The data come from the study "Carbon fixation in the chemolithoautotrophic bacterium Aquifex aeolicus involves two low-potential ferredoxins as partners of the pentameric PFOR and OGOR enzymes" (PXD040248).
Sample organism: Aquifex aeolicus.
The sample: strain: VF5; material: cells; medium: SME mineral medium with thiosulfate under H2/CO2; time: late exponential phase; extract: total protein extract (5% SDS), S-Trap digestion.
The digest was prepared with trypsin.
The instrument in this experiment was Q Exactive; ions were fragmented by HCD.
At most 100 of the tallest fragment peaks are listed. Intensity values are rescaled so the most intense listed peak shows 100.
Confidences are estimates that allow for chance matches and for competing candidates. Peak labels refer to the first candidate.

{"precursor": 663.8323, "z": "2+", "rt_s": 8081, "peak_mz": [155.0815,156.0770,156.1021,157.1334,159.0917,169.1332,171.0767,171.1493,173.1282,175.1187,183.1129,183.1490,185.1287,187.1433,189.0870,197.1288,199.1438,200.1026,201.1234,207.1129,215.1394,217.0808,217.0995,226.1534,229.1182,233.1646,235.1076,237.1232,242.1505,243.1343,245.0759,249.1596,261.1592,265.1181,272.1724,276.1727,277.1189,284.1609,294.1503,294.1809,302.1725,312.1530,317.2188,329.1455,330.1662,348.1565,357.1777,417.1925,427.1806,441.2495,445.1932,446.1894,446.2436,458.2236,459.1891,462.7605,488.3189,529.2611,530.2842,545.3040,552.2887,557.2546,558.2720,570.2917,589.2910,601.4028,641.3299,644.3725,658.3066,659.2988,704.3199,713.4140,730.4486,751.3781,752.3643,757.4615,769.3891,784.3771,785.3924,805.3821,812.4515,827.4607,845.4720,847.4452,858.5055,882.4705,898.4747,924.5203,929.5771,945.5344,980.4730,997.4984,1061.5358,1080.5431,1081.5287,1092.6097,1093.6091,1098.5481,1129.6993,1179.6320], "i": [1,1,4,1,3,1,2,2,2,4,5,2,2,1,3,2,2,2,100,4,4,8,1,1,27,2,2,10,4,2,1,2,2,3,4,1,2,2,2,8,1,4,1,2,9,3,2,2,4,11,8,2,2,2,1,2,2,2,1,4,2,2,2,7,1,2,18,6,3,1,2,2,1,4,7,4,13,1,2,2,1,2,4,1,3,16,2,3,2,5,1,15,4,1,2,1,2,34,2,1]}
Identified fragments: {"294.1809": "y2 +FK", "441.2495": "y3 +F", "570.2917": "y4 +E", "641.3299": "y5 +A", "769.3891": "y6 +Q", "882.4705": "y7 +L", "997.4984": "y8 +D", "1098.5481": "y9 +T", "229.1182": "b2 +DI", "330.1662": "b3 +T", "445.1932": "b4 +D", "558.2720": "b5 +L", "276.1727": "y2-H2O", "751.3781": "y6-H2O", "752.3643": "y6-NH3", "980.4730": "y8-NH3", "1080.5431": "y9-H2O", "1081.5287": "y9-NH3", "312.1530": "b3-H2O", "427.1806": "b4-H2O", "201.1234": "a2", "302.1725": "a3", "530.2842": "a5", "187.1433": "internal-IT-CO", "189.0870": "internal-TD-CO", "197.1288": "internal-IT-H2O", "200.1026": "internal-QA", "215.1394": "internal-IT", "217.0808": "internal-TD", "242.1505": "internal-LQ", "277.1189": "internal-EF", "329.1455": "internal-QAE", "348.1565": "internal-AEF", "357.1777": "internal-DLQ", "458.2236": "internal-TDLQ"}
Peptide: DITDLQAEFFK (0.99)
Modifications: none
Monoisotopic mass: 1325.6503 Da
Error: -0.2 ppm
Matched intensity: 68%
Bonds covered: 8 of 10
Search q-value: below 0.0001
Taxon: Aquifex aeolicus
Measured neutral mass: 1325.650 Da